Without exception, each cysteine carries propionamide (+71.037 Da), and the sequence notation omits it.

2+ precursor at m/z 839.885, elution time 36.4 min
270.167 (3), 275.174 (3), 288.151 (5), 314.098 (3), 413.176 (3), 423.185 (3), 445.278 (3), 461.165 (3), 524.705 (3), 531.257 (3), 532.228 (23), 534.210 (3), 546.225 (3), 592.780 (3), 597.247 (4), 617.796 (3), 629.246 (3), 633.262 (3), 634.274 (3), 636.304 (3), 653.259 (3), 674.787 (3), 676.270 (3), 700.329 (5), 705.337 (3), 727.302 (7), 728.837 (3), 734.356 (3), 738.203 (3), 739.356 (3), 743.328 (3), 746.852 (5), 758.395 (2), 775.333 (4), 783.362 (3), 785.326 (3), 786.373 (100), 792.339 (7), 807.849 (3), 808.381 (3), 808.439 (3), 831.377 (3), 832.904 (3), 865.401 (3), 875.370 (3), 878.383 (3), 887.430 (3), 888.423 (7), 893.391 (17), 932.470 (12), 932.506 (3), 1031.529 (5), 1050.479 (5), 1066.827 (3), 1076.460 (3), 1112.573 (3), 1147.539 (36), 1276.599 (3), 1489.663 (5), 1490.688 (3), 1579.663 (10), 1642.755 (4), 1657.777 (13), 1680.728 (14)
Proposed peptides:
- SLEDSPYTPPSDSQR (good, 90%)
Mods: none
Monoisotopic mass: 1677.7482 Da
Backbone bonds with an ion: 5 of 14
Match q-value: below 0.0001
Protein: WD repeat-containing protein 17 (WDR17, Q8IZU2)
Taxon: Homo sapiens
Annotated peaks: 786.373 -> y7; 887.430 -> y8; 1050.479 -> y9; 1147.539 -> y10; 617.796 -> y11^2; 532.228 -> b5; 792.339 -> b7; 893.391 -> b8; 875.370 -> b8-H2O; 865.401 -> a8; 831.377 -> parent-NH3^2

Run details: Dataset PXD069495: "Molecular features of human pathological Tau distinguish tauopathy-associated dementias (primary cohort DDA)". The analysed material came from Homo sapiens. Conditions of this sample: material: cerebral cortex; clinical group: chronic traumatic encephalopathy; extract: sarkosyl-insoluble fraction. Digested with trypsin. Measured on timsTOF Pro.